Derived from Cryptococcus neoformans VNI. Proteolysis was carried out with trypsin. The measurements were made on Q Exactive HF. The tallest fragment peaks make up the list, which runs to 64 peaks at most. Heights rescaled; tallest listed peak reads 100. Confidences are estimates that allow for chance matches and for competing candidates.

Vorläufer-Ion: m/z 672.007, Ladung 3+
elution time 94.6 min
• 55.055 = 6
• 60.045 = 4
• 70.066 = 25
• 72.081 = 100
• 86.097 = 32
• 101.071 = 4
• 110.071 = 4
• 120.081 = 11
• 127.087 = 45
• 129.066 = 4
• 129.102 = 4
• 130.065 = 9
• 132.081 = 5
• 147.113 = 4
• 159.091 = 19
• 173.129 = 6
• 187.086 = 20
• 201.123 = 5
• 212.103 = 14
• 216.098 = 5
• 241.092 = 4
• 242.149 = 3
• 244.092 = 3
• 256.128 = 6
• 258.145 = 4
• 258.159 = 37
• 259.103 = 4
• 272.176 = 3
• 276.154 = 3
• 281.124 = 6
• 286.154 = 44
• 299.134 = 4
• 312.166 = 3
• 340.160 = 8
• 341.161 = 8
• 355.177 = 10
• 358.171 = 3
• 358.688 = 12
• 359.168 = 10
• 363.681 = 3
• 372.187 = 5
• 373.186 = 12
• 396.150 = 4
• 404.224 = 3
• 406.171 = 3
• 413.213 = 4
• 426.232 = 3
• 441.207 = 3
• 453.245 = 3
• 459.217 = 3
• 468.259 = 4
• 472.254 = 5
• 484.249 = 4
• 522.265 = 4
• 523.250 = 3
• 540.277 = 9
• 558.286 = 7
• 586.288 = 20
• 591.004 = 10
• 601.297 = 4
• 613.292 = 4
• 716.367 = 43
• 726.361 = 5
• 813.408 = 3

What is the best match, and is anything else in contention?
{"VWSLGNSVPNFSLEAHEK": "99%"}

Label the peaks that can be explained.
y1 147.113, y2 276.154, y3 413.213, y4 484.249, y5 613.292, y7 813.408, y10++ 586.288, b2 286.154, b3 373.186, y1-H2O 129.102, y2-H2O 258.145, b3-H2O 355.177, b4-H2O 468.259, b7-H2O 726.361, a2 258.159, int SL-CO 173.129, int SL 201.123, int PN 212.103, int GNS-H2O 241.092, int GNS 259.103, int GNSV 358.171, int PNF 359.168, int SLGN 372.187, imm(S) 60.045, imm(P) 70.066, imm(V) 72.081, imm(L/I) 86.097, imm(H) 110.071, imm(F) 120.081, imm(W) 159.091

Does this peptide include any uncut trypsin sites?
The peptide contains none.

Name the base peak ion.
It is imm(V) at m/z 72.081: the immonium ion of valine.

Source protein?
Coatomer subunit beta' (CNAG_04074, J9VLV1), residues 169 to 186.

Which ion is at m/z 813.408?
The m/z 813.408 peak is y7, meaning the last 7 residues (SLEAHEK), charge 1+.